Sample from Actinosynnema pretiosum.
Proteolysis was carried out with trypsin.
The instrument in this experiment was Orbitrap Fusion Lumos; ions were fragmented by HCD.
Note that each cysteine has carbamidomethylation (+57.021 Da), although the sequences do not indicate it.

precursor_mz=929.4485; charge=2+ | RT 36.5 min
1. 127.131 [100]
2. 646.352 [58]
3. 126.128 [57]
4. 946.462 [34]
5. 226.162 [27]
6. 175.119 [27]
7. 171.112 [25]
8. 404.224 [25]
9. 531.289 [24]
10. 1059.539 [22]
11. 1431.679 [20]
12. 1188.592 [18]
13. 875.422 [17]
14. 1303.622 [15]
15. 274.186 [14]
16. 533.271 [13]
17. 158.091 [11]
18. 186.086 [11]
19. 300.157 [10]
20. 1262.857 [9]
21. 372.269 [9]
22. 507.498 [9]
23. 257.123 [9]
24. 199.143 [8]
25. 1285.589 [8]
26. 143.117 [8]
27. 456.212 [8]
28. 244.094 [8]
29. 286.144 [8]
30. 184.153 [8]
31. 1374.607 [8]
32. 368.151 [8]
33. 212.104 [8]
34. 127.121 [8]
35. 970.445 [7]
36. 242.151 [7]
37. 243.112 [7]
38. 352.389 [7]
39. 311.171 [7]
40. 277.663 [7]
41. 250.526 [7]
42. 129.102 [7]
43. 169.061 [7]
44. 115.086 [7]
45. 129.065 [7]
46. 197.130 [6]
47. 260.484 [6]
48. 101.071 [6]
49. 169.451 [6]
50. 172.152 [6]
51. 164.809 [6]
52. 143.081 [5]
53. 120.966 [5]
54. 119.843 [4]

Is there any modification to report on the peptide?
No, none.

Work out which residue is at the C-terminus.
It is arginine (R).

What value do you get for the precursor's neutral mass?
Result 1856.882 Da; calc: (m/z − 1.00728) × 2.

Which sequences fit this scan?
VAAGQGADELANDLETGAR (confidence 0.99)

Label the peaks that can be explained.
imm Q = 101.071; a2 = 143.117; y1-NH3 = 158.091; b2 = 171.112; y1 = 175.119; b3 = 242.151; int GAD = 244.094; int AGQ = 257.123; y4 = 404.224; y5 = 533.271; y6 = 646.352; y8 = 875.422; y9 = 946.462; y10 = 1059.539; y11 = 1188.592; y12-H2O = 1285.589; y12 = 1303.622; y14 = 1431.679